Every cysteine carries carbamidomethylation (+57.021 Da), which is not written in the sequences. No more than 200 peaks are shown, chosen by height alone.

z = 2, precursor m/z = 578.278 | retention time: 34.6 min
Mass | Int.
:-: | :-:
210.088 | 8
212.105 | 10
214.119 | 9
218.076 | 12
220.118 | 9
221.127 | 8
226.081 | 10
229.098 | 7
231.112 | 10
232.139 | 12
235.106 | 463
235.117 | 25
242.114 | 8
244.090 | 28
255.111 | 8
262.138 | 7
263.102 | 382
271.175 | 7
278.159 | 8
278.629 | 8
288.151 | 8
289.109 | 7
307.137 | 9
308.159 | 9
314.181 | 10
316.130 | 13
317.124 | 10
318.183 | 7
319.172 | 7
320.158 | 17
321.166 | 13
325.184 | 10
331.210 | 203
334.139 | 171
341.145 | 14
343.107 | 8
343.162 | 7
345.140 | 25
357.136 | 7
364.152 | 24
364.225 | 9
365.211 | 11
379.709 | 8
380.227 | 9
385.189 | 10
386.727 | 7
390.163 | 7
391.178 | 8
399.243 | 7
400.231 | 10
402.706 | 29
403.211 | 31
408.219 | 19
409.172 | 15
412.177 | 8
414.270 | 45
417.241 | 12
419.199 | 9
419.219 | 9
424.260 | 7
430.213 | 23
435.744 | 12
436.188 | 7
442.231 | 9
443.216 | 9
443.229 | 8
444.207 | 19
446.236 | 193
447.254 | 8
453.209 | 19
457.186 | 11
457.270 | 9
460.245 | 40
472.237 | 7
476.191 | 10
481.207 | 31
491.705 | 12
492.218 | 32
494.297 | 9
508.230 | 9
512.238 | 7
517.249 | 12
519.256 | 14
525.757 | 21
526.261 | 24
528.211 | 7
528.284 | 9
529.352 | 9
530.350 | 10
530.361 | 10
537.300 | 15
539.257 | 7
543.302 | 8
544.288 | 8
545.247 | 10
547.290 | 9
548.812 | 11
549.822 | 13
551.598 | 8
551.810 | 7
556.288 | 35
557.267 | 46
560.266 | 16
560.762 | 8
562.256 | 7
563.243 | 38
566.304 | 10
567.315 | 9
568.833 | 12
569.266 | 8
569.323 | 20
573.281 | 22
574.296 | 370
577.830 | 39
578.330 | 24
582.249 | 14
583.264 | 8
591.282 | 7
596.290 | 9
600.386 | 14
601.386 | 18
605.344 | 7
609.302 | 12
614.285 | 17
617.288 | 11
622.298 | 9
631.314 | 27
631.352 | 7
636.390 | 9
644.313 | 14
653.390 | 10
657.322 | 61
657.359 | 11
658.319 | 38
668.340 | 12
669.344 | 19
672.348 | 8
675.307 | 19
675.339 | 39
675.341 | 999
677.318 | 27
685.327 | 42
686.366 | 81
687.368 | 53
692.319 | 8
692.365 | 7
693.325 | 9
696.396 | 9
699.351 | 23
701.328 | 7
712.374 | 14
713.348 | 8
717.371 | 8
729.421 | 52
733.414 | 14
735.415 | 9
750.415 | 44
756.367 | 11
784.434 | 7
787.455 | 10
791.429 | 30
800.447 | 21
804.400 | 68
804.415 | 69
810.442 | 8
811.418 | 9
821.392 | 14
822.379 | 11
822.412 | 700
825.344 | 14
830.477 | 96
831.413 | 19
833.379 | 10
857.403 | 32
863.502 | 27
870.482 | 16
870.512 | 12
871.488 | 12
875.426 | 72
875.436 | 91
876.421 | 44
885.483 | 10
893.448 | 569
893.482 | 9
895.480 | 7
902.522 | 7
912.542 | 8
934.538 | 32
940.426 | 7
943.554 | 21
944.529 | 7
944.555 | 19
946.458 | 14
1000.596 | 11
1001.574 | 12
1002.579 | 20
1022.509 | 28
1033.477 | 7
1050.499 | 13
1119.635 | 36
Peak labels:
675.341  y6
822.412  y7
893.448  y8
235.106  a2
263.102  b2
574.296  y5
331.210  y3
446.236  y4
334.139  b3
875.436  y8-H2O
804.400  y7-H2O
657.322  y6-H2O
557.267  y5-NH3
556.288  y5-H2O
481.207  b4
402.706  y7-H2O++
1022.509  y9-H2O
345.140  internal TQD
444.207  internal TQDV
320.158  internal AFT
825.344  b7
582.249  b5
316.130  b3-H2O
232.139  y2
314.181  y3-NH3
569.266  p-H2O++
343.162  internal QDV
Top candidate: DFAFTQDVGR 99%
Elemental formula: C51H74N14O17; Calculated mass: 1154.5356 Da; Backbone bonds with an ion: 7 of 9; Protein match: Oxygen-dependent coproporphyrinogen-III oxidase (hemF, B8GZX1); Precursor neutral mass: 1154.541 Da; Residues whose order the peaks leave open: D1-F2, G9-R10

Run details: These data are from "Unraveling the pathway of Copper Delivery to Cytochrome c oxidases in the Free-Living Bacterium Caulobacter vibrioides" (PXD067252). Organism of origin: Caulobacter vibrioides NA1000. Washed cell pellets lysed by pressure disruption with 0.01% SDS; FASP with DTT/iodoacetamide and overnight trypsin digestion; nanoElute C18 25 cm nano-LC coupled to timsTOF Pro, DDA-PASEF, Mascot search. Conditions of this sample: strain: NA1000; material: whole cells. The digestion used trypsin. The mass spectrometer was timsTOF Pro.